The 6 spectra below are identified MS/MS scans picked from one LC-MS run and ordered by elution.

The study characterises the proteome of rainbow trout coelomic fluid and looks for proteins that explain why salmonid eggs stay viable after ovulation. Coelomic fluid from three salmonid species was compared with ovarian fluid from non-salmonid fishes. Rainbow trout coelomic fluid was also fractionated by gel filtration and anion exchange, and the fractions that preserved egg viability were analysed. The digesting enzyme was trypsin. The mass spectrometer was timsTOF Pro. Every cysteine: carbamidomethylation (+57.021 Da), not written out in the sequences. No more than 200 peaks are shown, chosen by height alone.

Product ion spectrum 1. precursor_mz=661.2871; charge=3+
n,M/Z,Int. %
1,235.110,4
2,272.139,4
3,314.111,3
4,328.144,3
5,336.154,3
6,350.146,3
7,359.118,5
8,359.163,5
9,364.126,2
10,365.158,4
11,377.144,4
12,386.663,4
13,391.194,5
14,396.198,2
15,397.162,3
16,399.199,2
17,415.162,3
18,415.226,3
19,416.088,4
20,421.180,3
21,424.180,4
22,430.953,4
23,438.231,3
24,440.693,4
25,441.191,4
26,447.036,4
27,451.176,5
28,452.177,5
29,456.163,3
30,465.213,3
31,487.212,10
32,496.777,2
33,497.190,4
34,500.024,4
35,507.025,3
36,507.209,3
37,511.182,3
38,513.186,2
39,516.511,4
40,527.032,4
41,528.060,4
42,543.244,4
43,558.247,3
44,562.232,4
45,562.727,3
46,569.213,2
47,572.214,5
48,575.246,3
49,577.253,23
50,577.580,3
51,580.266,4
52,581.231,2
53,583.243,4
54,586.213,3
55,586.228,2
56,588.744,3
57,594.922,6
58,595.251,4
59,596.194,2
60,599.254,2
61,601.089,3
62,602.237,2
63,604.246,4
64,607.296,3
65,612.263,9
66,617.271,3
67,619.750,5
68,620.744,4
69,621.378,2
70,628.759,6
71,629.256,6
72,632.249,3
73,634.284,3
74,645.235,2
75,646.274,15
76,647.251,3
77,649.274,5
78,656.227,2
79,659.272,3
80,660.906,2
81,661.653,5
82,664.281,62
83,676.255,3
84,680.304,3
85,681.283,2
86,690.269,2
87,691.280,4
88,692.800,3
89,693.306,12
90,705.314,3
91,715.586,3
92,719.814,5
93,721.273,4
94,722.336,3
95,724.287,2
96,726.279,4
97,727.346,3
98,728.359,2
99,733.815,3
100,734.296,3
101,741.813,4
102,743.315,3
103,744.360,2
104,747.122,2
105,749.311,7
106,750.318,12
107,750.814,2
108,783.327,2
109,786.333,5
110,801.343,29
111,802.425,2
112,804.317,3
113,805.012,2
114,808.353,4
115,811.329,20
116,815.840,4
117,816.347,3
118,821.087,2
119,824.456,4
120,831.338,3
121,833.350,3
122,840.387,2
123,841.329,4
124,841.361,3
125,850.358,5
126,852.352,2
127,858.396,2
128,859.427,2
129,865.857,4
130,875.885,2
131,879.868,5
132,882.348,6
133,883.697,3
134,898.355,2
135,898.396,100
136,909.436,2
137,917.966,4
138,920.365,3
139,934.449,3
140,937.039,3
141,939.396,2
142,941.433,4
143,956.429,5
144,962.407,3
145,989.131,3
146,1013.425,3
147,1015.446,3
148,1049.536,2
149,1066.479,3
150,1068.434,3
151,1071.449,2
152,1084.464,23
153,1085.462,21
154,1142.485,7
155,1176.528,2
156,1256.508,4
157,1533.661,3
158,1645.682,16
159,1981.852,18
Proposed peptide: FSTFDKDQDPHSGNCAR (prob. 99%)
Cleavages seen: 11 of 16; Neutral mass: 1980.839 Da; Order not shown by the fragments: D7-Q8, G13-R17
What each peak is: 577.253 is y5, 664.281 is y6 +S, 801.343 is y7 +H, 898.396 is y8 +P, 1013.425 is y9 +D, 507.209 is y9(2+), 1256.508 is y11 +DQ, 628.759 is y11(2+), 692.800 is y12(2+) +K, 750.318 is y13(2+) +D, 612.263 is y16(3+) +STF, 235.110 is b2 +FS, 336.154 is b3 +T, 1084.464 is b9, 646.274 is y6-H2O, 647.251 is y6-NH3, 783.327 is y7-H2O, 440.693 is y8-H2O(2+), 441.191 is y8-NH3(2+), 562.232 is y10-H2O(2+), 619.750 is y11-H2O(2+), 741.813 is y13-NH3(2+), 865.857 is y15-NH3(2+), 465.213 is b4-H2O, 1981.852 is prec, 350.146 is int. DPH, 359.118 is int. DQD, 487.212 is int. DKDQ, 629.256 is y11(2+) iso1, 750.814 is y13(2+) iso1, 1085.462 is b9 iso1

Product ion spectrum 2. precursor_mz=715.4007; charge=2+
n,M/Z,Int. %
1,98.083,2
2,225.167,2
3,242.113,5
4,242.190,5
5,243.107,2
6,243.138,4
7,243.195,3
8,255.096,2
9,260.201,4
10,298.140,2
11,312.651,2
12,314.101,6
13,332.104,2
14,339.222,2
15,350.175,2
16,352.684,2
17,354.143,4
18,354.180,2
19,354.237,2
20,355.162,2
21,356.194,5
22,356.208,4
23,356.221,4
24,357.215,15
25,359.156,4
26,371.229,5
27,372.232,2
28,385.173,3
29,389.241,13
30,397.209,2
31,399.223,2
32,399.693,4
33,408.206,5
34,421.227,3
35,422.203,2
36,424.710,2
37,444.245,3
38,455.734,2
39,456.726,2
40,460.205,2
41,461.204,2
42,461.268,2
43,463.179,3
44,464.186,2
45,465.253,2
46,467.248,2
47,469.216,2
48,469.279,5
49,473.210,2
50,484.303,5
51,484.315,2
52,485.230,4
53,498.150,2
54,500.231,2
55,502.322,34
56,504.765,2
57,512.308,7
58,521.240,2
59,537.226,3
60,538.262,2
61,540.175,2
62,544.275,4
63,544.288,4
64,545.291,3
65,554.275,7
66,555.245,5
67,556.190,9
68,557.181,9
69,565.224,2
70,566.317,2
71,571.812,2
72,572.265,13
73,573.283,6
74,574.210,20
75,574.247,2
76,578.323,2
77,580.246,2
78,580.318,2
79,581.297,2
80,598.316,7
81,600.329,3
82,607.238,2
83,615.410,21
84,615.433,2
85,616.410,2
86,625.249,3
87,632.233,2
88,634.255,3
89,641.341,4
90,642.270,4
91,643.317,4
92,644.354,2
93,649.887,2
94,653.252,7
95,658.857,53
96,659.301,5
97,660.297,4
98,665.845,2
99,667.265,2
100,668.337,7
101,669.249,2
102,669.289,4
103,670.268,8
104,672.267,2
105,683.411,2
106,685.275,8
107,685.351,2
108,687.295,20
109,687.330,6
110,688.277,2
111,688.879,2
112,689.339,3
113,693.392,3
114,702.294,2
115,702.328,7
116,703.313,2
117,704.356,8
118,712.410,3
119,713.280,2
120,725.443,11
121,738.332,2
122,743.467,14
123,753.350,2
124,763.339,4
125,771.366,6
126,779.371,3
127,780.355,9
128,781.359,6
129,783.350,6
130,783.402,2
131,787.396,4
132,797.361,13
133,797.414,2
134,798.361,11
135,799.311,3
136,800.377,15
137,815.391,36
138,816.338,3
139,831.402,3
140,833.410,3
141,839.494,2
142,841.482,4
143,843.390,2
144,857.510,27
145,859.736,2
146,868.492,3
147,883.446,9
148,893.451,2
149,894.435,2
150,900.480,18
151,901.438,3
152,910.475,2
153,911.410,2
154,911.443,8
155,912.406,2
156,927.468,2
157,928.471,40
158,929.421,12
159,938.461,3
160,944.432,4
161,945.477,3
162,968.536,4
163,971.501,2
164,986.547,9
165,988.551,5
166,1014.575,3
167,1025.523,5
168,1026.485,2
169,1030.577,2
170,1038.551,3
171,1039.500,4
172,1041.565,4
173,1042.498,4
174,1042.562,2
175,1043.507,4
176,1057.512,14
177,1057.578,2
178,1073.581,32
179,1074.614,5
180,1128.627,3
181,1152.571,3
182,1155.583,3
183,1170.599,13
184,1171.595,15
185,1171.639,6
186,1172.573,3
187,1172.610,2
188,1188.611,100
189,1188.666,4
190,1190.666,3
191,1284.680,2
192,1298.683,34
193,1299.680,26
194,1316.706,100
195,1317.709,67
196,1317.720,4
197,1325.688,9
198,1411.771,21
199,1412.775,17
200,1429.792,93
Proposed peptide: LKDSENQILELK (prob. 99%)
Cleavages seen: 10 of 11; Neutral mass: 1428.787 Da; Order not shown by the fragments: L11-K12
What each peak is: 260.201 is y2 +LK, 389.241 is y3 +E, 502.322 is y4 +L, 615.410 is y5 +I, 743.467 is y6 +Q, 857.510 is y7 +N, 986.547 is y8 +E, 1073.581 is y9 +S, 1188.611 is y10 +D, 1316.706 is y11 +K, 658.857 is y11(2+), 242.190 is b2 +LK, 357.215 is b3 +D, 444.245 is b4 +S, 573.283 is b5 +E, 687.330 is b6 +N, 815.391 is b7 +Q, 408.206 is b7(2+), 928.471 is b8 +I, 1041.565 is b9 +L, 1170.599 is b10 +E, 371.229 is y3-H2O, 484.315 is y4-H2O, 725.443 is y6-H2O, 839.494 is y7-H2O, 968.536 is y8-H2O, 1171.595 is y10-NH3, 1298.683 is y11-H2O, 910.475 is b8-H2O, 911.443 is b8-NH3, 455.734 is b8-H2O(2+), 1152.571 is b10-H2O, 545.291 is a5, 787.396 is a7, 900.480 is a8, 1429.792 is prec, 243.107 is int. NQ, 356.194 is int. NQI, 356.221 is int. ILE, 460.205 is int. KDSE, 469.279 is int. NQIL, 372.232 is y3-H2O iso1, 616.410 is y5 iso1, 1042.562 is b9 iso1, 1299.680 is y11-H2O iso1, 1317.709 is y11 iso1, 1317.720 is y11 iso1

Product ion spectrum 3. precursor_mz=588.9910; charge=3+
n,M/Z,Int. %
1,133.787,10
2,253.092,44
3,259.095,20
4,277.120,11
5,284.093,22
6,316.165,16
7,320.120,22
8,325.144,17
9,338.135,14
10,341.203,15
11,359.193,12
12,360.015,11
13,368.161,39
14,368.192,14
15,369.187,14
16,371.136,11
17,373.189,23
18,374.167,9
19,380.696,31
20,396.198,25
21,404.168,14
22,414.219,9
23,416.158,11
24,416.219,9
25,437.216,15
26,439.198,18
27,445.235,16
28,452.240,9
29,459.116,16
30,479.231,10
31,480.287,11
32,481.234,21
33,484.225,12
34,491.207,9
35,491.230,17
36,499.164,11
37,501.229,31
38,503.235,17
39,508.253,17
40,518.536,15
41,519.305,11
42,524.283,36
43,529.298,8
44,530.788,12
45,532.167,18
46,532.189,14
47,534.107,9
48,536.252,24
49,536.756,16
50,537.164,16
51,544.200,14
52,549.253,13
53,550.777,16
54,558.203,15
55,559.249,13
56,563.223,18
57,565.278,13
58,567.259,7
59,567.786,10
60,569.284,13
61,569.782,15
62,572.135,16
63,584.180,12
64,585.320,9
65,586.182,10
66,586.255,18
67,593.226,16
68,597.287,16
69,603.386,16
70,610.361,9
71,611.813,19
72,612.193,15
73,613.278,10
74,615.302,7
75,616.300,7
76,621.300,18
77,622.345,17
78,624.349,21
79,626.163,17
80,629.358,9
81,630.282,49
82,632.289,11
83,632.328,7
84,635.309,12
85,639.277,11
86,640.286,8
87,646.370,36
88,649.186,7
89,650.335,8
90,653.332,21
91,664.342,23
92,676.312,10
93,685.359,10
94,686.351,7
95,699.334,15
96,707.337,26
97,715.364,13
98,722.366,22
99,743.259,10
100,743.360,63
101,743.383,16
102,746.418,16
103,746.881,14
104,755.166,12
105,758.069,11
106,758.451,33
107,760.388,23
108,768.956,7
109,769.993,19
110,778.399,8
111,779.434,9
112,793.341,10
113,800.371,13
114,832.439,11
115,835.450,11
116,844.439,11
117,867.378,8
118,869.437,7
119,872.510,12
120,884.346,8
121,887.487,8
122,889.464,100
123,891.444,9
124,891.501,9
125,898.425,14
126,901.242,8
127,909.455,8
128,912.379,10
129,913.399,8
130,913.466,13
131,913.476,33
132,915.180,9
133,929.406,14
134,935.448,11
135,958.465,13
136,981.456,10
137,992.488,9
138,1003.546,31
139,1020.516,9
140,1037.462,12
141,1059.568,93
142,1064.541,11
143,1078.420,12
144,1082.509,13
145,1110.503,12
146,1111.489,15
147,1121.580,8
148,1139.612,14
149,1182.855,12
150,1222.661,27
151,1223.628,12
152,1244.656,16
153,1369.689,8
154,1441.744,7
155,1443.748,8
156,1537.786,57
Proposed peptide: VKPAFYGLGADKEELK (prob. 90%)
Cleavages seen: 8 of 15; Neutral mass: 1763.951 Da; Order not shown by the fragments: V1-K2, P3-A4, G7-L8, A10-D11, E13-K16
What each peak is: 646.370 is y5, 832.439 is y7 +AD, 889.464 is y8 +G, 445.235 is y8(2+), 1059.568 is y10 +GL, 611.813 is y11(2+) +Y, 1369.689 is y12 +F, 685.359 is y12(2+), 1537.786 is y14 +PA, 624.349 is b12(2+), 629.358 is y5-NH3, 743.383 is y6-H2O, 760.388 is y14-H2O(2+)

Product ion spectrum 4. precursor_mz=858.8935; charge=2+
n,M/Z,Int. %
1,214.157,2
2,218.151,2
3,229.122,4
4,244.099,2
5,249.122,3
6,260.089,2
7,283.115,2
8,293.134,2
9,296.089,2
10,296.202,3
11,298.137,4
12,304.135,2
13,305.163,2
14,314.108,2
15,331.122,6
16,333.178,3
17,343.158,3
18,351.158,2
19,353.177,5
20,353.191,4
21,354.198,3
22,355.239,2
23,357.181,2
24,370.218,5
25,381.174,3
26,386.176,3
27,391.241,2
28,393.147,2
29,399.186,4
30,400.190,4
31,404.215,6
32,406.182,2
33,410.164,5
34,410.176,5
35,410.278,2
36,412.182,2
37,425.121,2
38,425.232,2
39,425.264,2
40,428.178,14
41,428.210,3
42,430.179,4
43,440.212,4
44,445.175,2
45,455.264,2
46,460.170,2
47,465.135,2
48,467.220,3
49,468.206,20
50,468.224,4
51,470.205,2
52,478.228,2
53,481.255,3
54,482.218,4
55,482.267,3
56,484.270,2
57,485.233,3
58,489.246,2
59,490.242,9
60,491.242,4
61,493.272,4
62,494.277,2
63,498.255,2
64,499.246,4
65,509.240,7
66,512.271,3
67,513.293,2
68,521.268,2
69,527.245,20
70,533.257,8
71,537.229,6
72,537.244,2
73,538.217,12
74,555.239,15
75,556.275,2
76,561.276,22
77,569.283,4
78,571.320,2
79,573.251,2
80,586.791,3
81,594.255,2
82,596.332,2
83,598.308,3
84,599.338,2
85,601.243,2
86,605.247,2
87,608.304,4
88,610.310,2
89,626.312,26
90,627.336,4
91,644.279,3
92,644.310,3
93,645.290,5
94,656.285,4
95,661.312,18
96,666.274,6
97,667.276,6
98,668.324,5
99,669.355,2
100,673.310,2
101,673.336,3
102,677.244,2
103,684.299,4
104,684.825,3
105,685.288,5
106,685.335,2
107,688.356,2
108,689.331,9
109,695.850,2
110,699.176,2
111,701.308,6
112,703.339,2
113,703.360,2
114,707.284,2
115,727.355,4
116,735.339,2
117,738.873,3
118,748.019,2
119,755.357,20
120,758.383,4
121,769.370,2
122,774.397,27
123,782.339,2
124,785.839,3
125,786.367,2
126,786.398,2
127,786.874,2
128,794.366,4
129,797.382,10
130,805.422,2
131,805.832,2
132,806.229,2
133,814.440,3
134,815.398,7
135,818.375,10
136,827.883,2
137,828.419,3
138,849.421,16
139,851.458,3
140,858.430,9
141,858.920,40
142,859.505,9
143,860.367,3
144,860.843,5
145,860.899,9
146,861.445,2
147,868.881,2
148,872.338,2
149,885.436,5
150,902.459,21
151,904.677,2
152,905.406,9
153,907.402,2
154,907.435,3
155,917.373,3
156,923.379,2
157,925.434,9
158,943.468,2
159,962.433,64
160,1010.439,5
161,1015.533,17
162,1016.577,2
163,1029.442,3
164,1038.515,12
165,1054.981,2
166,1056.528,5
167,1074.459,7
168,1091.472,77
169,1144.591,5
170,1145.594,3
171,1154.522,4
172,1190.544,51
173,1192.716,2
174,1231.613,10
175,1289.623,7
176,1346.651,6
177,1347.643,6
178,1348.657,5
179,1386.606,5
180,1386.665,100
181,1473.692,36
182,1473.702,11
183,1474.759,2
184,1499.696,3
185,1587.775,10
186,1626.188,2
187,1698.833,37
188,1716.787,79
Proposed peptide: AGDSPVVEGSEQAWER (prob. 99%)
Cleavages seen: 11 of 15; Neutral mass: 1715.772 Da; Order not shown by the fragments: A1-D3, W14-R16
What each peak is: 490.242 is y3 +WER, 561.276 is y4 +A, 689.331 is y5 +Q, 818.375 is y6 +E, 905.406 is y7 +S, 962.433 is y8 +G, 1091.472 is y9 +E, 1190.544 is y10 +V, 1289.623 is y11 +V, 1386.665 is y12 +P, 1473.702 is y13 +S, 331.122 is b4, 428.178 is b5 +P, 527.245 is b6 +V, 626.312 is b7 +V, 755.357 is b8 +E, 1074.459 is y9-NH3, 537.229 is y9-H2O(2+), 684.825 is y12-H2O(2+), 410.164 is b5-H2O, 509.240 is b6-H2O, 608.304 is b7-H2O, 794.366 is b9-H2O, 1010.439 is b11-H2O, 1716.787 is prec, 260.089 is int. GDS, 399.186 is int. DSPV, 491.242 is y3 iso1

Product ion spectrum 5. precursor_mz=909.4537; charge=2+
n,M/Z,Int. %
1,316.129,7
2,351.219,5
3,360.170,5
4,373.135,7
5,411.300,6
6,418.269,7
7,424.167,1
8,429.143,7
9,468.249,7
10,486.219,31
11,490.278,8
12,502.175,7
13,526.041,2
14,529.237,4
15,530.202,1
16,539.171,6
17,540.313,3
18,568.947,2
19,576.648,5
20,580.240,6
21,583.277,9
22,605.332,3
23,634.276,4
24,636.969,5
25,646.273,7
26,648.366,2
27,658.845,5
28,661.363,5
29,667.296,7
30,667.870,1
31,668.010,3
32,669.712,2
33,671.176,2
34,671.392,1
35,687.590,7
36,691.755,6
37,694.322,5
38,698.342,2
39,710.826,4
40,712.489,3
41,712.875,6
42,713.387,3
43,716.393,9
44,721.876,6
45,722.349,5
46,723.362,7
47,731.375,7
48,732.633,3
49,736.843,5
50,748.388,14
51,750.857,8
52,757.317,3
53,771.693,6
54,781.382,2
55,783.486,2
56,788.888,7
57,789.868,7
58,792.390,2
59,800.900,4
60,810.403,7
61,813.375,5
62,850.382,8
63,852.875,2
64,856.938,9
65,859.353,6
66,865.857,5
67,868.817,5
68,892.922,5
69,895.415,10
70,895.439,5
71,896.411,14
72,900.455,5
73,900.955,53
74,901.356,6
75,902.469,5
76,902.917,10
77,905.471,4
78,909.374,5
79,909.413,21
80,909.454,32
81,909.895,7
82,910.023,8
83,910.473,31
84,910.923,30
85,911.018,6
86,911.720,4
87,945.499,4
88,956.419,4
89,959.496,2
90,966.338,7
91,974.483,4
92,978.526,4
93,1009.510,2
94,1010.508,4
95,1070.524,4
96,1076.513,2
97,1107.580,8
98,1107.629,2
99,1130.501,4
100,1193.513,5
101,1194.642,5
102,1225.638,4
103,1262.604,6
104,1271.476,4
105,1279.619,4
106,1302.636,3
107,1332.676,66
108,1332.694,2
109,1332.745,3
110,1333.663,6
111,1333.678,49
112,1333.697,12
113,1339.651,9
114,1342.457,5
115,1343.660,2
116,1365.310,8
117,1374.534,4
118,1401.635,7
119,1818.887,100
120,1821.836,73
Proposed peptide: LEDQPQVLM(ox)SGDAATVK (prob. 99%)
Cleavages seen: 8 of 16; Neutral mass: 1816.893 Da; Order not shown by the fragments: L1-Q4, G11-A13, A14-K17
What each peak is: 418.269 is y4, 661.363 is y7 +GDA, 748.388 is y8 +S, 895.415 is y9 +M(ox), 1107.580 is y11 +VL, 1332.676 is y13 +PQ, 486.219 is b4, 583.277 is b5 +P, 810.403 is b7 +QV, 1070.524 is b9 +LM(ox), 731.375 is y8-NH3, 721.876 is y14-H2O(2+), 792.390 is b7-H2O, 905.471 is b8-H2O, 900.455 is prec-H2O(2+), 900.955 is prec-NH3(2+), 909.454 is prec(2+), 373.135 is int. EDQ

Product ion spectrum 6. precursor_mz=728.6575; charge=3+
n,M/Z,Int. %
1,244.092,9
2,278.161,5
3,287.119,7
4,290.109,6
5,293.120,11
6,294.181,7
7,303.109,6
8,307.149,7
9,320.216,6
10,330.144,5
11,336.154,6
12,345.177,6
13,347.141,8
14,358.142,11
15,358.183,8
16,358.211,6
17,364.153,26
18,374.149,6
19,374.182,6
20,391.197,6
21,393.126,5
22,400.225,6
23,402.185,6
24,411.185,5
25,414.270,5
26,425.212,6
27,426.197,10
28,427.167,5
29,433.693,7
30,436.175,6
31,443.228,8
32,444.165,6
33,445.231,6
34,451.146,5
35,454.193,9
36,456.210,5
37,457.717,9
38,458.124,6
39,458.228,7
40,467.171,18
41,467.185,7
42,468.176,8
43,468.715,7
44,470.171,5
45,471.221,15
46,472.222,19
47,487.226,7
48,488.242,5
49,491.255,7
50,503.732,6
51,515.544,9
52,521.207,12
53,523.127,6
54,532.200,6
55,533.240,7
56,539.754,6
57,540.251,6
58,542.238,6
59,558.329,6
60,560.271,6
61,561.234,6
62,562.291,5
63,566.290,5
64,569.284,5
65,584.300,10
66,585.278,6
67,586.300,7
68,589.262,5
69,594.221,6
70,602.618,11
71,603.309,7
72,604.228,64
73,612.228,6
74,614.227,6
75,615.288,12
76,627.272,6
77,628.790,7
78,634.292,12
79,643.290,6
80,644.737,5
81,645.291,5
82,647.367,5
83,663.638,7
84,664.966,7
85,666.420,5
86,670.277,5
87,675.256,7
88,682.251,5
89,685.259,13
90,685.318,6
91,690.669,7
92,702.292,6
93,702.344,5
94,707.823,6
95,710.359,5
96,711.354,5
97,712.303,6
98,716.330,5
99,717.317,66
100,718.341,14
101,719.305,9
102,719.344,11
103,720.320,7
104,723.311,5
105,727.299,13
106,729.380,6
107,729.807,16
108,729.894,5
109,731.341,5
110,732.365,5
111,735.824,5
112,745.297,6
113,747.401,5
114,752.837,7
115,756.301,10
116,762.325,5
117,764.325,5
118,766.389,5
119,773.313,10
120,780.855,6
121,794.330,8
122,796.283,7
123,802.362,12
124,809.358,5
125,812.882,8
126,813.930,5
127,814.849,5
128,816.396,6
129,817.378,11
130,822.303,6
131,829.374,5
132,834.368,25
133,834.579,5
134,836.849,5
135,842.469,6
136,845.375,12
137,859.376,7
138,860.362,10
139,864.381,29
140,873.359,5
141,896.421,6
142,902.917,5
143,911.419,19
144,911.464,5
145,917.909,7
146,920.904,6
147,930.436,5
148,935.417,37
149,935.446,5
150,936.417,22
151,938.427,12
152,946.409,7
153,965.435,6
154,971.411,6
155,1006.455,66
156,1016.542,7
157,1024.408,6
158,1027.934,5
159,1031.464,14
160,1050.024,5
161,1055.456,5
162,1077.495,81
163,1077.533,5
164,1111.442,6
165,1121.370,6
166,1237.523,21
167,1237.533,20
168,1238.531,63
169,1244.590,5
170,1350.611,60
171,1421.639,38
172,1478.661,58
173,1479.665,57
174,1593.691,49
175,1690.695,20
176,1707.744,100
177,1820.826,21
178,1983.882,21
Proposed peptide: AEYINDGALCAAAFLHCCK (prob. 99%)
Cleavages seen: 16 of 18; Neutral mass: 2182.951 Da; Order not shown by the fragments: A1-E2, C18-K19
What each peak is: 307.149 is y2 +CK, 467.171 is y3 +C, 604.228 is y4 +H, 717.317 is y5 +L, 864.381 is y6 +F, 935.417 is y7 +A, 1006.455 is y8 +A, 503.732 is y8(2+), 1077.495 is y9 +A, 1237.523 is y10 +C, 1350.611 is y11 +L, 1421.639 is y12 +A, 1478.661 is y13 +G, 1593.691 is y14 +D, 1707.744 is y15 +N, 1820.826 is y16 +I, 1983.882 is y17 +Y, 364.153 is b3 +AEY, 834.368 is b8, 1690.695 is y15-NH3, 845.375 is y15-H2O(2+), 336.154 is a3, 244.092 is int. DGA, 303.109 is int. CAA, 374.149 is int. CAAA, 391.197 is int. YIN, 458.124 is int. HCC, 468.176 is y3 iso1, 936.417 is y7 iso1, 1479.665 is y13 iso1